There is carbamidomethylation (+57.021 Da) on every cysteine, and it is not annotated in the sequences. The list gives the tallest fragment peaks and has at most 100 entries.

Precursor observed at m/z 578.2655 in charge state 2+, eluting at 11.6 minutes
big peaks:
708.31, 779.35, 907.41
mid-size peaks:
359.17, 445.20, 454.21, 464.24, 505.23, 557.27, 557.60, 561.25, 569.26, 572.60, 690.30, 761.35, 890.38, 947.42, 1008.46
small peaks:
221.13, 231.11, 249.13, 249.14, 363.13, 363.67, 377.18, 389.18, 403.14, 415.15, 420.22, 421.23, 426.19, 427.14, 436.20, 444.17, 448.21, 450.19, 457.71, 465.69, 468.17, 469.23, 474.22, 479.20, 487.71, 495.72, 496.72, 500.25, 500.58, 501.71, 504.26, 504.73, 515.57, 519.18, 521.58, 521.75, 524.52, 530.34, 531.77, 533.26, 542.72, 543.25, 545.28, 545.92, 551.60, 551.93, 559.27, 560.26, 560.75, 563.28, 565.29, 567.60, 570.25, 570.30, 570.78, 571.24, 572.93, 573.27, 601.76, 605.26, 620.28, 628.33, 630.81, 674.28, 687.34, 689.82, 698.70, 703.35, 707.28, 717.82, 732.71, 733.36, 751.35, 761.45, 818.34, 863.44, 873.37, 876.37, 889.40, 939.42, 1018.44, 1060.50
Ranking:
  FTQAEDSTTR	0.99
Elemental formula: C47H74N14O20
Calculated monoisotopic mass: 1154.5204 Da
Backbone bonds with an ion: 5 of 9
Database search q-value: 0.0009
Measured neutral mass: 1154.516 Da
Fragment matches: b2-H2O at 231.11; b2 at 249.13; b3-H2O at 359.17; b3 at 377.18; int AEDS at 403.14; int QAED at 444.17; y8-H2O(2+) at 445.20; b4 at 448.21; y8(2+) at 454.21; y4 at 464.24; y9-H2O(2+) at 495.72; y9(2+) at 504.73; y5-H2O at 561.25; precursor-H2O(2+) at 569.26; b6-H2O at 674.28; y6-H2O at 690.30; y6 at 708.31; y7-H2O at 761.35; y7 at 779.35; y8-H2O at 889.40; y8-NH3 at 890.38; y8 at 907.41; y9 at 1008.46

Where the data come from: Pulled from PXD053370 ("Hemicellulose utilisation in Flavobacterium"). The sample was taken from Flavobacterium sp. F52. Whole-cell proteomics of Flavobacterium strains grown on xyloglucan versus glucose as sole carbon source to identify the machinery for xyloglucan utilisation. Triplicate cultures were compared by label-free quantification, revealing an induced polysaccharide utilisation locus (XyGUL). The sample: strain: DSM2064 (UW101); material: whole cells; medium: minimal A medium with glucose. The peptides come from proteins digested with trypsin. The spectra were recorded on Orbitrap Fusion.